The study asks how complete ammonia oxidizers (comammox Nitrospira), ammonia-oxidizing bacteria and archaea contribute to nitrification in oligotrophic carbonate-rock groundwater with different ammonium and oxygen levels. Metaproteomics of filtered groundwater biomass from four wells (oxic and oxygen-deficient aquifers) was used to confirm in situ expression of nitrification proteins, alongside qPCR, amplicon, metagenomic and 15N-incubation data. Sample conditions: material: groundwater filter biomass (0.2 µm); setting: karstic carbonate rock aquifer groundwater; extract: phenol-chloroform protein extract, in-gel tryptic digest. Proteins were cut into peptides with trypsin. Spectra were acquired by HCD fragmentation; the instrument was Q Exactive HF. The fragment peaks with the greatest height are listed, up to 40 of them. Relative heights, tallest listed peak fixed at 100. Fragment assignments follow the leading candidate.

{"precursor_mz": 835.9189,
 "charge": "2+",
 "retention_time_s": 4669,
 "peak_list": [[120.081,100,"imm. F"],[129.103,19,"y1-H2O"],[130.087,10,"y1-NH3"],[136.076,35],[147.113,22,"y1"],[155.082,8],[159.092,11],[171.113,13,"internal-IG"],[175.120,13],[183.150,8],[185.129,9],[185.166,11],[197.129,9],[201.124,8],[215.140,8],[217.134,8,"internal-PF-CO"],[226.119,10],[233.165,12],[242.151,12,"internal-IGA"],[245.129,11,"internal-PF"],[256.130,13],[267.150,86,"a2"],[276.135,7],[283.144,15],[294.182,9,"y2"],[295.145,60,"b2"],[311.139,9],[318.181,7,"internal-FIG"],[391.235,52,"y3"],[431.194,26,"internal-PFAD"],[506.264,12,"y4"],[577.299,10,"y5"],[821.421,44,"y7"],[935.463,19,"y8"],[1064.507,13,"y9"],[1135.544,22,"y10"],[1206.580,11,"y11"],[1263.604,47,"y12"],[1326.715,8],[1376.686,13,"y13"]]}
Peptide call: FFIGAAENPFADPFK
How sure: near certain, 99%
Calculated monoisotopic mass: 1669.8140 Da
Precursor mass error: +5.5 ppm
Bond coverage: 12 of 14
Precursor neutral mass: 1669.823 Da